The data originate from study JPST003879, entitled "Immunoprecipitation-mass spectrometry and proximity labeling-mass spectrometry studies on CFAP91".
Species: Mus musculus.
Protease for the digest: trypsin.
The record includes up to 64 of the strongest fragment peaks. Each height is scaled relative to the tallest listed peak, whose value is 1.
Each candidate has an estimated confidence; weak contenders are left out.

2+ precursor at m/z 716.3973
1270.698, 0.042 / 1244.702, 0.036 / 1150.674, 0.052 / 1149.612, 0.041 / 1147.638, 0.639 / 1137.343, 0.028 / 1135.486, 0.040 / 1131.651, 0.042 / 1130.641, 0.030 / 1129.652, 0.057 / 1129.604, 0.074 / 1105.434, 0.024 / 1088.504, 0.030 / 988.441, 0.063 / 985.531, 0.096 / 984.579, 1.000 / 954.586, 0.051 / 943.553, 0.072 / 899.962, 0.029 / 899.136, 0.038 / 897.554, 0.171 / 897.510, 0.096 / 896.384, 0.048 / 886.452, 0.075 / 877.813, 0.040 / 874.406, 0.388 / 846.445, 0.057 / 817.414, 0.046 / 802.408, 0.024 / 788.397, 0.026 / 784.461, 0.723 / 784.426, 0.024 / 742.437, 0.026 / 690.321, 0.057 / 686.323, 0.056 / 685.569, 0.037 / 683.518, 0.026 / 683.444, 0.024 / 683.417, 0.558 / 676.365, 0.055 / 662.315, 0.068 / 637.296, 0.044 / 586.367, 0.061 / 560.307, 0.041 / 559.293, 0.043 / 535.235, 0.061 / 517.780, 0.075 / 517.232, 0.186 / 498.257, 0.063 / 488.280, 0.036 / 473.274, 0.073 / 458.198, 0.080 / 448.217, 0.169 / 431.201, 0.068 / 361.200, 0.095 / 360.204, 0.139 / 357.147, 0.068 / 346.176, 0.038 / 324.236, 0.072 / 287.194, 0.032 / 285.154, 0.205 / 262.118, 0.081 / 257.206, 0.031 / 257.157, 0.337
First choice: [Carbamidomethyl]-NIYSLTPLLGQR, medium, 70%; or something unlisted, very low, 30%
Fragment assignments:
  984.579 y9
  784.461 y7
  1147.638 y10
  683.417 y6
  257.157 a2
  285.154 b2
  517.232 b4-H2O
  897.554 y8
  448.217 b3
  360.204 y3
  1129.604 b10
  473.274 y4
  431.201 b3-NH3
  586.367 y5
  846.445 b7
  1129.652 y10-H2O
  1131.651 y10-NH3 isotope
  1130.641 y10-NH3